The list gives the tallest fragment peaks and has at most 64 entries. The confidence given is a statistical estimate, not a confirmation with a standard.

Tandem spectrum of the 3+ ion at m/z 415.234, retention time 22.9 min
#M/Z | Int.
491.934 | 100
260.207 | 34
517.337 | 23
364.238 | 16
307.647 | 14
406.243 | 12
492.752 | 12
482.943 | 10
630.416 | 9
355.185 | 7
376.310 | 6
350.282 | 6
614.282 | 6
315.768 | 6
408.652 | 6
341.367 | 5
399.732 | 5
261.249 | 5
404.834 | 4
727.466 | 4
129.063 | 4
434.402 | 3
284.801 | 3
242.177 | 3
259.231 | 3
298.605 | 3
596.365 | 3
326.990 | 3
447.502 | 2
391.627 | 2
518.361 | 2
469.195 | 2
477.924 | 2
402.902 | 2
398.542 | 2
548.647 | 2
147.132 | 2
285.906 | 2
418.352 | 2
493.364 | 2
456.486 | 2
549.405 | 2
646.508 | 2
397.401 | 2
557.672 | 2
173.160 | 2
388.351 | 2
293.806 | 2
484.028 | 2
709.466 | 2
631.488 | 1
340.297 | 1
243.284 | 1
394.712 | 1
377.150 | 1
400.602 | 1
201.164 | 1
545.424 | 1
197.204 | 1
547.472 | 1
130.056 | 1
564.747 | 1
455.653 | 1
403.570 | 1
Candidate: GENALELASVLK - 65%
Neutral mass: 1242.680 Da
Interpreted peaks: 260.207 is y2; 517.337 is y5; 614.282 is b6; 630.416 is y6

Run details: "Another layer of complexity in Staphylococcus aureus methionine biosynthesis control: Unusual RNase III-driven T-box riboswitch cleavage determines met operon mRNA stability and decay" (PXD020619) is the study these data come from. The sample under study is from Staphylococcus aureus subsp. aureus str. Newman. The sample: strain: Newman; material: cells; medium: chemically defined medium without methionine; treatment: methionine addition after methionine deprivation; dose: 10 mM methionine; time: 240 min after methionine addition; method: Orbitrap Elite, label-free. The digestion used trypsin. Fragmentation technique: CID.